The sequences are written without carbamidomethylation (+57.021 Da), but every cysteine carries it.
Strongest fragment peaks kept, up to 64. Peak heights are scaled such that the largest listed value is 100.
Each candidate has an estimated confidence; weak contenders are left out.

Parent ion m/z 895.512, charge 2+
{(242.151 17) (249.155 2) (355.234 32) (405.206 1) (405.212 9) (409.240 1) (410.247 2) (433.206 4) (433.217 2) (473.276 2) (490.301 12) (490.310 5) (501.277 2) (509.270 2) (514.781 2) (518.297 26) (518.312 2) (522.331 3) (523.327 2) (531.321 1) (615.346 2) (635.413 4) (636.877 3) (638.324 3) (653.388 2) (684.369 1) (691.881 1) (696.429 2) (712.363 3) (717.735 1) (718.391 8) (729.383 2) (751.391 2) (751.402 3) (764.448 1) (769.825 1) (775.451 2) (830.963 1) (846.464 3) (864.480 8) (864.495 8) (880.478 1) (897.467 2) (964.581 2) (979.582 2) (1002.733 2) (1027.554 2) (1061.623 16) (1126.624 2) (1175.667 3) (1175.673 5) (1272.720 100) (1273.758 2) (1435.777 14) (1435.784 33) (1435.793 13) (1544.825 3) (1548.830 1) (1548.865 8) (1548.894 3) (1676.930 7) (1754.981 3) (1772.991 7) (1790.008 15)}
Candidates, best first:
- IQIYPNPVTEILYVK | 0.99
PTMs: none; Chemical formula: C86H136N18O23; Explained intensity: 72%; Backbone bonds with an ion: 12 of 14; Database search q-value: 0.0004; Observed mass: 1789.009 Da; Specificity: one end was not made by the enzyme
Matched peaks: {"409.240": "y3", "522.331": "y4", "635.413": "y5", "764.448": "y6", "964.581": "y8", "1061.623": "y9", "531.321": "y9(2+)", "1175.667": "y10", "1272.720": "y11", "1435.784": "y12", "718.391": "y12(2+)", "1548.865": "y13", "1676.930": "y14", "242.151": "b2", "355.234": "b3", "518.297": "b4", "615.346": "b5", "729.383": "b6", "1544.825": "b13", "501.277": "b4-NH3", "712.363": "b6-NH3", "490.301": "a4", "1790.008": "precursor", "405.212": "QIY internal", "509.270": "PNPVT internal", "653.388": "PVTEIL internal"}

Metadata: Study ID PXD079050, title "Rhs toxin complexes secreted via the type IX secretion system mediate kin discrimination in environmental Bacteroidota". Sample: Chryseobacterium nematophagum. The sample: material: culture supernatant (secreted proteins); genotype: wild type; time: overnight culture; extract: TCA precipitation. The enzyme used for digestion was trypsin. Mass spectrometer used: timsTOF HT.